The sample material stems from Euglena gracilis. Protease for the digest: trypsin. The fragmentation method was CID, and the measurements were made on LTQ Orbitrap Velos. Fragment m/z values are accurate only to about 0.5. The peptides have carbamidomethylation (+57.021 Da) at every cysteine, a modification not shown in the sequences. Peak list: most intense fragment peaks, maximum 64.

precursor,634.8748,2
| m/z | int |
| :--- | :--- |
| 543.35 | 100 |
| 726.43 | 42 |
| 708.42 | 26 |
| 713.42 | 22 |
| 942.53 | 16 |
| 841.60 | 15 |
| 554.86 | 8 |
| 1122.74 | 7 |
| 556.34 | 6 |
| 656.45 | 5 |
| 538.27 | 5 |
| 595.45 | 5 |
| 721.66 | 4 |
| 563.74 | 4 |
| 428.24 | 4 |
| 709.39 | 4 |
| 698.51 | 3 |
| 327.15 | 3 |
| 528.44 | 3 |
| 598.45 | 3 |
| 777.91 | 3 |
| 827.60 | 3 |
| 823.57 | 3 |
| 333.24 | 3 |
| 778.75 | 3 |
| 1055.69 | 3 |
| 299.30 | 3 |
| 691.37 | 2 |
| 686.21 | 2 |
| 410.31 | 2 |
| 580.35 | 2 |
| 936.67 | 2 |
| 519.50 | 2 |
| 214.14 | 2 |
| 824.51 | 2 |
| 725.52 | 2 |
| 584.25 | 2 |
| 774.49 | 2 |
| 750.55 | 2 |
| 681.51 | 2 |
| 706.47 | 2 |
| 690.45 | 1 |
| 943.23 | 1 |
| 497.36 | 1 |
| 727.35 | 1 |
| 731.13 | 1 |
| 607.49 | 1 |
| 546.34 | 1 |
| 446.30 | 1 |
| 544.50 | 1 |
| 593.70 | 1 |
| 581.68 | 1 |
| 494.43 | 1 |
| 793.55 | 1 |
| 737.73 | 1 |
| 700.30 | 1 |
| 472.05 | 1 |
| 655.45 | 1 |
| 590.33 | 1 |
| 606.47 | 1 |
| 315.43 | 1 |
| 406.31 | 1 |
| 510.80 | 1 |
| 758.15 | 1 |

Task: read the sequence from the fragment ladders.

Charge 2+ and m/z 634.8748 put the neutral mass of the precursor at 1267.735 Da.

From a start of water plus a proton (19.018), the y ions read from the C-terminal end:
y2 333.24: +314.22 = a gap, perhaps K/Q + W
y3 446.30: +113.06 = L/I
y4 543.35: +97.05 = P
y5 656.45: +113.10 = L/I
y6 713.42: +56.97 = G
y7 841.60: +128.18 = K/Q
y8 942.53: +100.93 = T
y9 1055.69: +113.16 = L/I
The gap from the last y ion to the whole peptide (MH+) is 213.05, which corresponds to a gap, perhaps G + R, or N + V

b ions, from the N-terminus, starting at a proton (1.007):
b? 214.14: +213.13 = a gap, perhaps G + R, or N + V
b? 327.15: +113.01 = L/I
b? 556.34: +229.19 = a gap, perhaps D + N, or K/Q + T
b? 726.43: +170.09 = a gap, perhaps A + V, or G + L/I
b? 823.57: +97.14 = P
b? 936.67: +113.10 = L/I
b? 1122.74: +186.07 = W
Last b ion to whole peptide (MH+, less water): 127.99 = K/Q

Partial sequence: <213.13>LT(K/Q)GLPLW(K/Q). Read L as L or I.

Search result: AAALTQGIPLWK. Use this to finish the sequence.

- AAA: calculated 213.111, observed 213.13
The whole peptide comes to 1267.729 Da, against 1267.735 measured.

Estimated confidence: firm
Labelled peaks: b3 = 214.14 | a4 = 299.30 | b4 = 327.15 | y2 = 333.24 | b5-H2O = 410.31 | y3 = 446.30 | b6-H2O = 538.27 | y4 = 543.35 | y4 M+1 = 544.50 | y10-H2O²⁺ = 554.86 | b6 = 556.34 | b7-H2O = 595.45 | y5 = 656.45 | a8 = 698.51 | b8-H2O = 708.42 | y6 = 713.42 | b8 = 726.43 | b8 M+1 = 727.35 | b9 = 823.57 | y7 = 841.60 | b10 = 936.67 | y8 = 942.53 | y9 = 1055.69 | b11 = 1122.74